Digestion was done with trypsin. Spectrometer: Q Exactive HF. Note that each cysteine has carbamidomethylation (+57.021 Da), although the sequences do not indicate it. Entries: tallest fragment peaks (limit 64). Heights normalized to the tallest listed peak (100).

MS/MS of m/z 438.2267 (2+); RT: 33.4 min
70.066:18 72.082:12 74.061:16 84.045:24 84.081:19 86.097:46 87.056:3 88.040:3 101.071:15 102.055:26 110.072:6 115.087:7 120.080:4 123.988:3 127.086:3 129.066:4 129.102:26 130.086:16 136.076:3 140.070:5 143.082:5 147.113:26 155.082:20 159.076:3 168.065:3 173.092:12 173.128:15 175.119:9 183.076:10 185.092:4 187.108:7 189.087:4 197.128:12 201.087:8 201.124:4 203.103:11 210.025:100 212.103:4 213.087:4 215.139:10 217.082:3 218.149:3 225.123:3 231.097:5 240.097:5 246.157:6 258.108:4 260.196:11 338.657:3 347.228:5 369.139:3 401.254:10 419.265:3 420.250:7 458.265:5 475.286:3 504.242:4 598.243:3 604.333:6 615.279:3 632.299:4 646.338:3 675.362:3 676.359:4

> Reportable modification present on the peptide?
No, nothing to report.

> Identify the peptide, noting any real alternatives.
1) EAAEQSLK (0.99)

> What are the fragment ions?
84.05 [imm E-H2O], 84.08 [imm K-NH3], 86.10 [imm L/I], 101.07 [imm Q], 102.06 [a1], 129.10 [y1-H2O], 130.09 [y1-NH3], 147.11 [y1], 173.09 [a2], 183.08 [b2-H2O], 201.09 [b2], 260.20 [y2], 347.23 [y3], 475.29 [y4], 598.24 [b6-H2O], 604.33 [y5], 675.36 [y6]

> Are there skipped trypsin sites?
Zero missed sites.

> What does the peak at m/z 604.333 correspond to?
The peak at m/z 604.333 belongs to y5, i.e. the last 5 residues (EQSLK), charge 1+.

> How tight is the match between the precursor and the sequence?
Error in ppm: -0.9 (calculated m/z 438.2271).